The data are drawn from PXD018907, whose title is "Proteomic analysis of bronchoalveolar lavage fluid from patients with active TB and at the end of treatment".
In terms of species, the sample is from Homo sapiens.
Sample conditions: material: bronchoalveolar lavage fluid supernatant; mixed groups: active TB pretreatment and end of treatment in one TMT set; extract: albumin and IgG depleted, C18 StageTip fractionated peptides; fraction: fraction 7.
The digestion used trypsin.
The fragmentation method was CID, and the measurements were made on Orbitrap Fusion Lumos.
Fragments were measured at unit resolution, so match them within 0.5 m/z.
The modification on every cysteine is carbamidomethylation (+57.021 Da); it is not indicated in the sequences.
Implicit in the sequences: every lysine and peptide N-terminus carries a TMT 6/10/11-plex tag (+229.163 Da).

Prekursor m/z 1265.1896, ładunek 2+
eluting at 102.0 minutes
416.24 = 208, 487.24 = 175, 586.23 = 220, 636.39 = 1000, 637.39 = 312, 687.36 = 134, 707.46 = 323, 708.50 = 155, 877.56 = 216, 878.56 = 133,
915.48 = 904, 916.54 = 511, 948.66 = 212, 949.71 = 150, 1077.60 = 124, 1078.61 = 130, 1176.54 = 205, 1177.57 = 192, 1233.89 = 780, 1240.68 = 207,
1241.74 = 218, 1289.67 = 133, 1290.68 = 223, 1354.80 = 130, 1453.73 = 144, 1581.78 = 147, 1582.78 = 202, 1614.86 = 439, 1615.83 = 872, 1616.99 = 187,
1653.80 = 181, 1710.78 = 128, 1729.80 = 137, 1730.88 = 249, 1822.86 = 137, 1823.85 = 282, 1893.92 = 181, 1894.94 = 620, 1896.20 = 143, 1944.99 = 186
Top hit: ADAVTLDGGFIYEAGLAPYK
Probability: 99%
Modified residues: only the fixed ones
Error: +3.1 ppm
Intensity explained: 58%
Cleavages seen: 13 of 19
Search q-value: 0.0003
Species: Homo sapiens
Order not shown by the fragments: A1-D2, G8-F10, G15-L16, P18-K20
Annotation:
* 636.39 = y3
* 915.48 = b7
* 916.54 = b7 isotope
* 1614.86 = y13
* 707.46 = y4
* 637.39 = y3 isotope
* 586.23 = b4
* 877.56 = y6
* 948.66 = y7
* 416.24 = b2
* 1240.68 = y9
* 1176.54 = b10
* 1177.57 = b10 isotope
* 1893.92 = b17
* 487.24 = b3
* 708.50 = y4 isotope
* 949.71 = y7 isotope
* 1581.78 = b13
* 1822.86 = b16
* 1729.80 = y14
* 687.36 = b5
* 878.56 = y6 isotope
* 1289.67 = b11
* 1077.60 = y8